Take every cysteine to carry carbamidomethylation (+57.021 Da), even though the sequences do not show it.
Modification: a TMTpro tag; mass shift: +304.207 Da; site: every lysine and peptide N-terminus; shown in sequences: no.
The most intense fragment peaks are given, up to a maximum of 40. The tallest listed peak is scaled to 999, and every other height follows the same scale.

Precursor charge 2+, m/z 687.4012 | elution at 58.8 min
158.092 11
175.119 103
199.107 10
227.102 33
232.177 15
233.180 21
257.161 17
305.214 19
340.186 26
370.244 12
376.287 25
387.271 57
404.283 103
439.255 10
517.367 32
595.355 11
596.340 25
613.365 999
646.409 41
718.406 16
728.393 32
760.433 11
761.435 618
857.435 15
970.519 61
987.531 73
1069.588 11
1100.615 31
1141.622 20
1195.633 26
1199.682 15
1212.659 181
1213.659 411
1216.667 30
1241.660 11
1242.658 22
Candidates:
- VIEDPELVR | 99%
Modified residues: only the fixed ones
Molecular formula: C55[13C]7H105N13[15N]2O19
Error: -0.6 ppm
Intensity explained: 75%
Source protein: Ryanodine receptor 2 (Ryr2, E9Q401)
Position in protein: 2073-2081
Protein's organism: Mus musculus
Neutral mass: 1372.788 Da
Peptide ends: one end was not made by the enzyme
Residues whose order the peaks leave open: P5-E6
Assigned peaks:
158.092 11 y_1-NH3
175.119 103 y_1
199.107 10 int PE-CO
227.102 33 int PE
232.177 15 unassigned
233.180 21 unassigned
257.161 17 y_2-NH3
305.214 19 cleaved tag
340.186 26 int PEL
370.244 12 y_3-NH3
376.287 25 a_1
387.271 57 y_3
404.283 103 b_1
439.255 10 int PELV
517.367 32 b_2
595.355 11 y_5-H2O
596.340 25 y_5-NH3
613.365 999 y_5
646.409 41 b_3
718.406 16 unassigned
728.393 32 y_6
760.433 11 unassigned
761.435 618 b_4
857.435 15 y_7
970.519 61 y_8
987.531 73 b_6
1069.588 11 unassigned
1100.615 31 b_7
1141.622 20 unassigned
1195.633 26 unassigned
1199.682 15 b_8
1212.659 181 unassigned
1213.659 411 unassigned
1216.667 30 unassigned
1241.660 11 unassigned
1242.658 22 unassigned

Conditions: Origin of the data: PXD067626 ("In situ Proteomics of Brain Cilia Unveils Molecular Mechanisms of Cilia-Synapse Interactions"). This one is from Mus musculus. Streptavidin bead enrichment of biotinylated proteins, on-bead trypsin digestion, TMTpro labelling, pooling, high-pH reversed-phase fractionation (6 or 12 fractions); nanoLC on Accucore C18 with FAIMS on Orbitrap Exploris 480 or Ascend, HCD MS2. Recorded for this sample: extract: streptavidin-enriched biotinylated proteins; fraction: fraction 1. The enzyme used for digestion was trypsin. Fragmentation method: HCD.